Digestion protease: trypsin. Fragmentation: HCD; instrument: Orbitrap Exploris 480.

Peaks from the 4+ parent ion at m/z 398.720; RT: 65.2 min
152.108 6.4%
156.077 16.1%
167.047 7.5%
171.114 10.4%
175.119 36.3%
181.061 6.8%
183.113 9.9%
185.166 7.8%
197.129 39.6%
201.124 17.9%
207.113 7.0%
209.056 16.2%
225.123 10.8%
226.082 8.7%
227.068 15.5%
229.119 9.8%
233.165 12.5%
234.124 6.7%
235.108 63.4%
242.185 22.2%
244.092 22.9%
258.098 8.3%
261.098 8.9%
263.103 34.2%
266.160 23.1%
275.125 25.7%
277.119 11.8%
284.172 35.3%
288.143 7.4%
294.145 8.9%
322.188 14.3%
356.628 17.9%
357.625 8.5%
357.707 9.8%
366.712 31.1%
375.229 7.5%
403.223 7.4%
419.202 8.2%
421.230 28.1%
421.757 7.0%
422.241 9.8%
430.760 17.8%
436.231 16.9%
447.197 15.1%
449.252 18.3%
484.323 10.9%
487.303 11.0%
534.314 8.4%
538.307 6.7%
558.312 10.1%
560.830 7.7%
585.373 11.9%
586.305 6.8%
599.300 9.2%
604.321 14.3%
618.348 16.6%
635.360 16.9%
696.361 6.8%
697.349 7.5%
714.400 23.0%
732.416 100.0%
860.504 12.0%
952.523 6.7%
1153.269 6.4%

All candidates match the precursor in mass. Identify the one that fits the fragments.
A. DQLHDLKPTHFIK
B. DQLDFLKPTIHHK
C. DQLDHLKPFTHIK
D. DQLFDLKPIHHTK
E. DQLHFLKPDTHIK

The answer is B, DQLDFLKPTIHHK.

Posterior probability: 0.99
Fragment assignments:
m/z 226.082: b2-H2O
m/z 227.068: b2-NH3
m/z 244.092: b2
m/z 266.160: y2-H2O
m/z 284.172: y2
m/z 357.707: y6-H2O++
m/z 366.712: y6++
m/z 403.223: y3-H2O
m/z 421.230: y3
m/z 421.757: y7-H2O++
m/z 422.241: y7-NH3++
m/z 430.760: y7++
m/z 449.252: internal-PTIH
m/z 487.303: y8++
m/z 534.314: y4
m/z 560.830: y9++
m/z 586.305: internal-PTIHH
m/z 618.348: y10++
m/z 635.360: y5
m/z 714.400: y6-H2O
m/z 732.416: y6
m/z 860.504: y7